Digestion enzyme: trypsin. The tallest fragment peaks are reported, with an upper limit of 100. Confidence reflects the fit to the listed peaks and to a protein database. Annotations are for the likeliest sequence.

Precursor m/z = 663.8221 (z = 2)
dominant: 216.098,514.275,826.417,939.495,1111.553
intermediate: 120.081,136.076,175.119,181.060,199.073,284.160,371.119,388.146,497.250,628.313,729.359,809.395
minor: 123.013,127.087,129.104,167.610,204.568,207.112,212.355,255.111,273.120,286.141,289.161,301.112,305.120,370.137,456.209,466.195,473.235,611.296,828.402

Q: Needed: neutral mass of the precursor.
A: Neutral mass = 2 × (m/z − 1.00728) = 1325.630 Da.

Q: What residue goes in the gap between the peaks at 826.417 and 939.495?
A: The step is 113.078; leucine or isoleucine (L/I) has residue mass 113.084 and matches it.

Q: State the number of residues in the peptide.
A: Peptide length = 13 residues.

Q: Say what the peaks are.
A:
ion	m/z
y1	175.119
b2-NH3	199.073
b2	216.098
b3-H2O	255.111
b3	273.120
int. GDL	286.141
y2	289.161
int. QGD	301.112
b4-H2O	370.137
b4-NH3	371.119
b4	388.146
y5-NH3	497.250
y5	514.275
y6-NH3	611.296
y6	628.313
y7	729.359
y8-NH3	809.395
y8	826.417
y9	939.495
y11	1111.553

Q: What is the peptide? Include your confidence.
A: SQGDLPTNPGANR
Estimated probability: 99%